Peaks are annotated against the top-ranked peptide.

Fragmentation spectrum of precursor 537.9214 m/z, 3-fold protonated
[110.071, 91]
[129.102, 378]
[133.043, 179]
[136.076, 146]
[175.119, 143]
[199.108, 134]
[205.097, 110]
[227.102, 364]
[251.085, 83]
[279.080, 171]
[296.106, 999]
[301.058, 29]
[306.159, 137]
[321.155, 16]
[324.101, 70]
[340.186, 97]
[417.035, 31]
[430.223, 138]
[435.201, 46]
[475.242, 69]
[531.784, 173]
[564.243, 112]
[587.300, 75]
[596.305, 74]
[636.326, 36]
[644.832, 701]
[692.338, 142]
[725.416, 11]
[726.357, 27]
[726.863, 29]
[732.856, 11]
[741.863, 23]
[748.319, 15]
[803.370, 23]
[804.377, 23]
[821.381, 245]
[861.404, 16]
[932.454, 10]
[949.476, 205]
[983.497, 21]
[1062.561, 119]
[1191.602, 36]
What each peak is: 175.119 (y1+ +R), 306.159 (y2+ +M), 435.201 (y3+ +E), 564.243 (y4+ +E), 692.338 (y5+ +K), 821.381 (y6+ +E), 949.476 (y7+ +K), 475.242 (y7++), 1062.561 (y8+ +I), 531.784 (y8++), 1191.602 (y9+ +E), 596.305 (y9++), 644.832 (y10++ +P), 430.223 (y10+++), 726.357 (y11++ +Y), 324.101 (b2+ +C[+57.0215]Y), 803.370 (y6-H2O+), 932.454 (y7-NH3+), 587.300 (y9-H2O++), 133.043 (a1+), 296.106 (a2+), 199.108 (int PE-CO), 227.102 (int PE), 340.186 (int PEI), 725.416 (int PEIKEK), 136.076 (imm(Y)), 726.863 (y11++ isotope), 804.377 (y6-H2O+ isotope)
Sequence: C[+57.0215]YPEIKEKEEMR
P(correct): 99%
Modifications: carbamidomethylation on C1; Molecular formula: C68H110N18O23S2; Calculated monoisotopic mass: 1610.7433 Da; Precursor error: -0.6 ppm; Share of listed intensity explained: 81%; Bonds covered: 11 of 11; Precursor neutral mass: 1610.742 Da; Residues the ladder does not order: none

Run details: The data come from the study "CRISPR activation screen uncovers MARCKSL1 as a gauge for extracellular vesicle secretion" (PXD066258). The sample was prepared from Homo sapiens. Digested with trypsin. Acquired with HCD fragmentation.